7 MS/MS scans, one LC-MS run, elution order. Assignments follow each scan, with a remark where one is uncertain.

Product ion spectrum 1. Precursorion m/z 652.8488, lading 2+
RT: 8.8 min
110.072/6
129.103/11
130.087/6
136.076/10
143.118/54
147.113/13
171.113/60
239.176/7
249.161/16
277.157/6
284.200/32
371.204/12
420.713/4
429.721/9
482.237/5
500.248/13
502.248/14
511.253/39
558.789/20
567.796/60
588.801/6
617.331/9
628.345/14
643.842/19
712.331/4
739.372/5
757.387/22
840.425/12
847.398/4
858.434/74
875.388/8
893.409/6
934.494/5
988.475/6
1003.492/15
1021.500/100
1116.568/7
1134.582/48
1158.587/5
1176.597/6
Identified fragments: 110.072 (Imm-H), 129.103 (y1-H2O+), 130.087 (y1-NH3+), 136.076 (Imm-Y), 143.118 (a2+), 147.113 (y1+), 171.113 (b2+), 249.161 (int(IY-CO)), 277.157 (int(IY)), 284.200 (b3+), 371.204 (y3+), 420.713 (y7-H2O++), 429.721 (y7++), 482.237 (y4-H2O+), 500.248 (y4+), 502.248 (y8-H2O++), 511.253 (y8++), 558.789 (y9-H2O++), 567.796 (y9++), 617.331 (y10++), 628.345 (y5+), 643.842 (precursor-H2O++), 739.372 (y6-H2O+), 757.387 (y6+), 840.425 (y7-H2O+), 858.434 (y7+), 934.494 (b8+), 1116.568 (y9-H2O+), 1134.582 (y9+), 1158.587 (b10+)
Proposed sequence: AVIYTEKESHK [0.99]
Mods: none; Molecular formula: C58H93N15O19; Monoisotopic mass: 1303.6772 Da; Share of listed intensity explained: 79%; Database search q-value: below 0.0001; Stretches of unproven order: S9-H10

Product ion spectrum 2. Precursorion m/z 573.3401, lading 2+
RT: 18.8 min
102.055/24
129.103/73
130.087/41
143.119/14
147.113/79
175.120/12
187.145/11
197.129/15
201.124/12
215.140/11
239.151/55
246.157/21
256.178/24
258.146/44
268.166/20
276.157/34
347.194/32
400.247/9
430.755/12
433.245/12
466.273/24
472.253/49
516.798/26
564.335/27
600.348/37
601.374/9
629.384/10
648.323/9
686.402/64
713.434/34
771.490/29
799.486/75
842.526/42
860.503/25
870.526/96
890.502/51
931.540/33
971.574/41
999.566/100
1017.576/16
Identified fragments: 102.055 (Imm-E), 175.120 (y1+), 187.145 (a2+), 197.129 (b2-H2O+), 215.140 (b2+), 246.157 (y2+), 268.166 (b3-H2O+), 430.755 (y7++), 433.245 (b4+), 466.273 (y8++), 472.253 (y4+), 516.798 (y9++), 564.335 (precursor-H2O++), 600.348 (y5+), 713.434 (y6+), 860.503 (y7+), 931.540 (y8+)
Proposed sequence: LTAFLKPEAR [0.99]
Mods: none; Molecular formula: C53H88N14O14; Monoisotopic mass: 1144.6604 Da; Share of listed intensity explained: 29%; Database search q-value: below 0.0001; Stretches of unproven order: P7-E8

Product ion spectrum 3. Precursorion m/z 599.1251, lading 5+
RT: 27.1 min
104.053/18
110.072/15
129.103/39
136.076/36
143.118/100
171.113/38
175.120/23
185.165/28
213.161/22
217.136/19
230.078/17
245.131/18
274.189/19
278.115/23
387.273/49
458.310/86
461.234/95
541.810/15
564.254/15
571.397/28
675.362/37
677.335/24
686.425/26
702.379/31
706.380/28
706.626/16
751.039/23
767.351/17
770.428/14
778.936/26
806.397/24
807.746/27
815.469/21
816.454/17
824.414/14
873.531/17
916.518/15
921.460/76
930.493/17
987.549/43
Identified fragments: 104.053 (Imm-M), 110.072 (Imm-H), 143.118 (a2+), 171.113 (b2+), 175.120 (y1+), 274.189 (y2+), 387.273 (y3+), 458.310 (y4+), 571.397 (y5+), 686.425 (y6+), 770.428 (y21+++), 807.746 (b22+++), 815.469 (y7+), 930.493 (y8+)
Proposed sequence: AVMLMHPIKPELKGKDMAADEDLALVR [0.90]
Mods: none; Molecular formula: C131H223N35O38S3; Monoisotopic mass: 2990.5755 Da; Share of listed intensity explained: 40%; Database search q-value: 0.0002; Stretches of unproven order: A1-V2, M3-H6, P7-A19

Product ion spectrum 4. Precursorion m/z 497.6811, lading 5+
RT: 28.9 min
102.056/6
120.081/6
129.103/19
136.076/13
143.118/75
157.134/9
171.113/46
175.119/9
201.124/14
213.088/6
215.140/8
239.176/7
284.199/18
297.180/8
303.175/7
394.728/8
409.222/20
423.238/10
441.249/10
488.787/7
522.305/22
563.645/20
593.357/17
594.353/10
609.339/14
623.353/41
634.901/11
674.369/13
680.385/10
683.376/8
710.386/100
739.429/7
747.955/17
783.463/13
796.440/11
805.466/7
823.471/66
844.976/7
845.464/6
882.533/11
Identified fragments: 102.056 (Imm-E), 136.076 (Imm-Y), 175.119 (y1+), 297.180 (y5++), 423.238 (b4-H2O+), 441.249 (b4+), 563.645 (y14+++), 593.357 (y5+), 609.339 (y10-H2O++), 680.385 (y6+), 683.376 (b6+), 796.440 (y13++), 844.976 (y14++)
Proposed sequence: QVNVLELPDLKTKYYSPAIHR [0.90]
Mods: none; Molecular formula: C114H182N30O32; Monoisotopic mass: 2483.3536 Da; Share of listed intensity explained: 20%; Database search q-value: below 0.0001; Stretches of unproven order: Q1-V4, L5-E6, D9-Y15, P17-H20
Likely interfering peptide: GILSTIYAR (2+), giving 171.113 (b2+), 284.199 (b3+), 409.222 (y3+), 522.305 (y4+), 623.353 (y5+), 710.386 (y6+), 823.471 (y7+)

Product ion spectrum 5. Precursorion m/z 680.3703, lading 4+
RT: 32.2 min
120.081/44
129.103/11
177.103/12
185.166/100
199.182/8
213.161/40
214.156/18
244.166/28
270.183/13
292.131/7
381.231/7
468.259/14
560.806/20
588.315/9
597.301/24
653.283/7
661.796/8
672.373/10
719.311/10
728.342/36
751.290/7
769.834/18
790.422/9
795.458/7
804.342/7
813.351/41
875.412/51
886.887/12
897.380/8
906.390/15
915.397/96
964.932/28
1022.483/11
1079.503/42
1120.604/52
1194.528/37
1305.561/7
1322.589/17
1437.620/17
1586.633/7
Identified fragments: no assignments
Proposed sequence: GRVVHLVMQSLELEDLPDEAGVRR [0.45]; else other [0.55]
Likely interfering peptide: IVGFSTDQDGFFMESHPK (3+), giving 213.161 (b2+), 244.166 (y2+), 270.183 (b3+), 468.259 (y4+), 597.301 (y5+), 728.342 (y6+), 875.412 (y7+), 1022.483 (y8+), 1079.503 (y9+), 1194.528 (y10+), 1322.589 (y11+), 1437.620 (y12+)

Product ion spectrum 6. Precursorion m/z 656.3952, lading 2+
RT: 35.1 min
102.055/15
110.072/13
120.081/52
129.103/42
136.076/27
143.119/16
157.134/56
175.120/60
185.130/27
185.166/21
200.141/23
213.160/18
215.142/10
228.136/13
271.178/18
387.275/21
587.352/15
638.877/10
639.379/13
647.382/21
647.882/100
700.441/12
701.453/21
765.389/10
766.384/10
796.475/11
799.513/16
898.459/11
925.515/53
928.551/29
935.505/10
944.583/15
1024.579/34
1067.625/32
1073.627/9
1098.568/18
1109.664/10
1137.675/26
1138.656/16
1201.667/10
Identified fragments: 102.055 (Imm-E), 157.134 (int(LA-CO)), 175.120 (y1+), 185.130 (int(LA)), 185.166 (int(VL-CO)), 200.141 (a2+), 213.160 (int(VL)), 228.136 (b2+), 271.178 (y2-NH3+), 387.275 (y3+), 587.352 (y5+), 647.382 (precursor-H2O++), 647.882 (precursor-NH3++), 700.441 (y6+), 796.475 (b7+), 799.513 (y7+), 925.515 (b8+), 928.551 (y8+), 1024.579 (b9+), 1067.625 (y9-NH3+), 1137.675 (b10+)
Proposed sequence: NIREVLAEVIR [0.99]
Mods: none; Molecular formula: C57H102N18O17; Monoisotopic mass: 1310.7670 Da; Share of listed intensity explained: 66%; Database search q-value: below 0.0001; Stretches of unproven order: N1-I2

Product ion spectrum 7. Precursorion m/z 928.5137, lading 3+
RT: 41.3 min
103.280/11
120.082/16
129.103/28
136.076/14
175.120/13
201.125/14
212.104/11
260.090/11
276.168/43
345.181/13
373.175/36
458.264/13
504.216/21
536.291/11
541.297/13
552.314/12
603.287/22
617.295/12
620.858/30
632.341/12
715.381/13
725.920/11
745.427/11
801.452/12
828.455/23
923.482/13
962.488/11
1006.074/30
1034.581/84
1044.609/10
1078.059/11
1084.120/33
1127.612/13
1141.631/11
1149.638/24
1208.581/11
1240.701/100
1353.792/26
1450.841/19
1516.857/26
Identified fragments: 136.076 (Imm-Y), 175.120 (y1+), 201.125 (b2+), 212.104 (int(PN)), 260.090 (int(SGD)), 276.168 (y2+), 345.181 (a4+), 373.175 (b4+), 617.295 (b6+), 620.858 (y12++), 632.341 (y6+), 745.427 (y7+), 1006.074 (y19++), 1034.581 (y20++), 1084.120 (y21++), 1149.638 (y22++), 1240.701 (y12+), 1353.792 (y13+), 1516.857 (y14+)
Proposed sequence: LSGDIMVGPNGLLYLPVGNKLAAVDTR [0.99]
Mods: none; Molecular formula: C124H207N33O37S; Monoisotopic mass: 2782.5051 Da; Share of listed intensity explained: 64%; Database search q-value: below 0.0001; Stretches of unproven order: L1-S2, G3-D4, P9-L13, P16-K20, A22-D25

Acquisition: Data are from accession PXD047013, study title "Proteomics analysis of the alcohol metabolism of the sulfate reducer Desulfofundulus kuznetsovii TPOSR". Species sampled: Desulfofundulus sp. TPOSR. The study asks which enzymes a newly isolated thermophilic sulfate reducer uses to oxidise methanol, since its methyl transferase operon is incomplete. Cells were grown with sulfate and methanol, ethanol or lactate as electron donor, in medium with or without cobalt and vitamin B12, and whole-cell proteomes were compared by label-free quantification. Sample conditions: strain: TPOSR (DSM 110707); genome: GCF_011393055.1; material: cells; treatment: lactate (20 mM) as electron donor; time: mid-exponential phase. Digestion was done with trypsin. Measured on Orbitrap Exploris 480 (HCD).